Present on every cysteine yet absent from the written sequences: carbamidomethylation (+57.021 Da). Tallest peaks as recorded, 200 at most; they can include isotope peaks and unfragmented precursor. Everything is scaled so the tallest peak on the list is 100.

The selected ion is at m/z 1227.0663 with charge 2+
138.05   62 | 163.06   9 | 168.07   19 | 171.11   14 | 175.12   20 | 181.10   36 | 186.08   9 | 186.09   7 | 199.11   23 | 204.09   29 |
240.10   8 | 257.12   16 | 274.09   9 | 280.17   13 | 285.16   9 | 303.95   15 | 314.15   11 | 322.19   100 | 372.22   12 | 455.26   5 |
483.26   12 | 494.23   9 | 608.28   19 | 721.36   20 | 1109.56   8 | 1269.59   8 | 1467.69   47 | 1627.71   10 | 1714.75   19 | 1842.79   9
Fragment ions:
* 175.12 = y1
* 322.19 = y2
* 494.23 = y4
* 608.28 = y5
* 721.36 = y6
* 1109.56 = y10
* 1269.59 = y11
* 1467.69 = y13
* 1627.71 = y14
* 1714.75 = y15
* 199.11 = b2
* 483.26 = b5
* 181.10 = b2-18
* 280.17 = b3-18
* 171.11 = a2
* 455.26 = a5
* 186.09 = internal-GQ
* 257.12 = internal-QQ
* 285.16 = internal-VGQ
* 314.15 = internal-GQQ
Assignment: PTVGQQQSCPTCSTSLLNGDFR
Certainty: 99%
Close rivals: -
Mass error: +2.8 ppm
Share of listed intensity explained: 69%
Bonds covered: 12 of 21
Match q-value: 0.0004
Protein: Inter-alpha-trypsin inhibitor heavy chain H1 (ITIH1, A0A9L0S1S1)
Position in protein: 235-256
Organism: Equus caballus
Measured neutral mass: 2452.118 Da

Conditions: The biological source of the sample is Equus caballus. Experimental condition: material: synovial fluid; health: osteochondrosis; extract: ProteoMiner low-abundance protein enrichment, on-bead tryptic digest. The proteins were cleaved with trypsin. The instrument used was Q Exactive.